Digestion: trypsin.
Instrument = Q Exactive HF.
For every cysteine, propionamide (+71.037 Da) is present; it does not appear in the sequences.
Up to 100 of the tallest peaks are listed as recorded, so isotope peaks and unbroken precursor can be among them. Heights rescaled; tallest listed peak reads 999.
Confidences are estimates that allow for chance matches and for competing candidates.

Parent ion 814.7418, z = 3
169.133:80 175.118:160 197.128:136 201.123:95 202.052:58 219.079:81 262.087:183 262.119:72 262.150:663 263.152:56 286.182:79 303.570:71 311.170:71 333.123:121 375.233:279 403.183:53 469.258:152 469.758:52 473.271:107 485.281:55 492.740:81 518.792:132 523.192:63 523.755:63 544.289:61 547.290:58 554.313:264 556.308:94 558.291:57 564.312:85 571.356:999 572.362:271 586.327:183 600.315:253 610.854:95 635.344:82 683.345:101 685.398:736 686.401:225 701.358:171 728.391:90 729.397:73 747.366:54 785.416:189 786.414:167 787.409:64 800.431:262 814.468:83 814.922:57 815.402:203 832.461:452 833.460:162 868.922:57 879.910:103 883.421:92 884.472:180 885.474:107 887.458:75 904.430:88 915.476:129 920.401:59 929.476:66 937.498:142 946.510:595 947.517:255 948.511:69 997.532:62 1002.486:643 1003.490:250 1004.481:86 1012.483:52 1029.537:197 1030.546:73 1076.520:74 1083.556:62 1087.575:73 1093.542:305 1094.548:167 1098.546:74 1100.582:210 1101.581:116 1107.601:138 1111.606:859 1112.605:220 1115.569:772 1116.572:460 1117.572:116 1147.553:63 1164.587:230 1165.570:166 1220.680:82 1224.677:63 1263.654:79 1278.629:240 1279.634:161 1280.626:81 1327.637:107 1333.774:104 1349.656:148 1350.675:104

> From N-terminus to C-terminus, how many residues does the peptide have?
Residue count: 21.

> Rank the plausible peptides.
1) KGWEVTVSDLYAM[+15.9949]NFNPVISR: confident, 99%

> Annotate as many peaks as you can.
175.118: y1 +R | 262.150: y2 +S | 375.233: y3 +I | 571.356: y5 +PV | 286.182: y5(2+) | 685.398: y6 +N | 832.461: y7 +F | 946.510: y8 +N | 1093.542: y9 +M[+15.9949] | 1164.587: y10 +A | 1327.637: y11 +Y | 600.315: b5 | 701.358: b6 +T | 800.431: b7 +V | 887.458: b8 +S | 1002.486: b9 +D | 1115.569: b10 +L | 558.291: b10(2+) | 1278.629: b11 +Y | 1349.656: b12 +A | 929.476: y8-NH3 | 1029.537: y9-CH4SO | 1076.520: y9-NH3 | 1100.582: y10-CH4SO | 1147.553: y10-NH3 | 683.345: b6-H2O | 492.740: b9-H2O(2+) | 1098.546: b10-NH3 | 1087.575: a10 | 169.133: internal-PV-CO | 197.128: internal-PV | 201.123: internal-VT | 219.079: internal-AM[+15.9949] | 262.119: internal-NF | 311.170: internal-NPV | 333.123: internal-AM[+15.9949]N | 403.183: internal-TVSD | 523.192: internal-M[+15.9949]NFN | 263.152: y2 iso1 | 572.362: y5 iso1 | 686.401: y6 iso1 | 833.460: y7 iso1 | 947.517: y8 iso1 | 1003.490: b9 iso1 | 1030.546: y9-CH4SO iso1 | 1094.548: y9 iso1 | 1101.581: y10-CH4SO iso1 | 1116.572: b10 iso1 | 1117.572: b10 iso2 | 1279.634: b11 iso1